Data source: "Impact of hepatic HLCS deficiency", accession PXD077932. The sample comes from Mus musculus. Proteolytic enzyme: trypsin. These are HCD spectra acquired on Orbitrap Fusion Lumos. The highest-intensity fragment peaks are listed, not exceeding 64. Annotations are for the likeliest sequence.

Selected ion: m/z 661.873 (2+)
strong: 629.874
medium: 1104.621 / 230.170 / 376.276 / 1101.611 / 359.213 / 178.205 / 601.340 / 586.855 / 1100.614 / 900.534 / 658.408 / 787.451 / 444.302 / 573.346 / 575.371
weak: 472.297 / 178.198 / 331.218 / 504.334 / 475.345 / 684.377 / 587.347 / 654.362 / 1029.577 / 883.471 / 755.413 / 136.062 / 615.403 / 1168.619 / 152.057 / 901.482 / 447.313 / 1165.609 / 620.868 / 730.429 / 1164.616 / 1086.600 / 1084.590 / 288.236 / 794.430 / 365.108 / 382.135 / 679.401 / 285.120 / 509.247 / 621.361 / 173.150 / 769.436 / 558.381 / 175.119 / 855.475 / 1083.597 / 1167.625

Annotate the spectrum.
376.28,y1 +K[TMT6plex]
504.33,y2 +Q
575.37,y3 +A
359.21,b1 +[TMT6plex]-E
472.30,b2 +I
601.34,b3 +E
658.41,y4-64
787.45,y5-64
900.53,y6-64
684.38,b4-64
755.41,b5-64
883.47,b6-64
331.22,a1
444.30,a2
573.35,a3
629.87,precursor-64^2
230.17,cleaved tag

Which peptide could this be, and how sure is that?
[TMT6plex]-EIEM[Oxidation]AQK[TMT6plex] (99%)